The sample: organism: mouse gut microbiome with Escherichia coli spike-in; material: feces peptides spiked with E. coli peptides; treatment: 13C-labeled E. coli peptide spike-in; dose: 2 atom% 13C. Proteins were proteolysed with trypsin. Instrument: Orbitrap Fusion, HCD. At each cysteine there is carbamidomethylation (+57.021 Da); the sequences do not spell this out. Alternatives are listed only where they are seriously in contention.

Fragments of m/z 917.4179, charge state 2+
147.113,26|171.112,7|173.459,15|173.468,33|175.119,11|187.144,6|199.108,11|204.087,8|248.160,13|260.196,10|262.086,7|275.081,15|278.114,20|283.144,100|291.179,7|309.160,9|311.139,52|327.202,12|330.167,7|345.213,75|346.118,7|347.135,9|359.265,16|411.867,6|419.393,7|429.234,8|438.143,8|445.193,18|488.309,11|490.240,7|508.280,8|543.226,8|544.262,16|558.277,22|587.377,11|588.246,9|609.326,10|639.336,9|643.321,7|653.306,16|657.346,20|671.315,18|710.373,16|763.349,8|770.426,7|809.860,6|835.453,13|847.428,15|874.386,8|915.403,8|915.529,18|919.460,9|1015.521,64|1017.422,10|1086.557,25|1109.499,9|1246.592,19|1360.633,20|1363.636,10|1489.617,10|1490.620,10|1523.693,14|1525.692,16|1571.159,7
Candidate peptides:
* FYYNCAPAHTTYPTK: 99%
Calculated monoisotopic mass: 1832.8192 Da
Matched intensity: 57%
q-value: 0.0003
Measured neutral mass: 1832.821 Da
Order taken from the database: F1-Y2, P7-A8
Interpreted peaks:
147.11 → y1+
248.16 → y2+
345.21 → y3+
508.28 → y4+
609.33 → y5+
710.37 → y6+
847.43 → y7+
1015.52 → y9+
1086.56 → y10+
1246.59 → y11+
1360.63 → y12+
1523.69 → y13+
311.14 → b2+
588.25 → b4+
1489.62 → b12+
327.20 → y3-H2O+
283.14 → a2+
171.11 → internal-PT-CO
199.11 → internal-PT
275.08 → internal-NC
278.11 → internal-YN
346.12 → internal-NCA
438.14 → internal-YNC
671.32 → internal-PAHTTY
1490.62 → b12+ isotope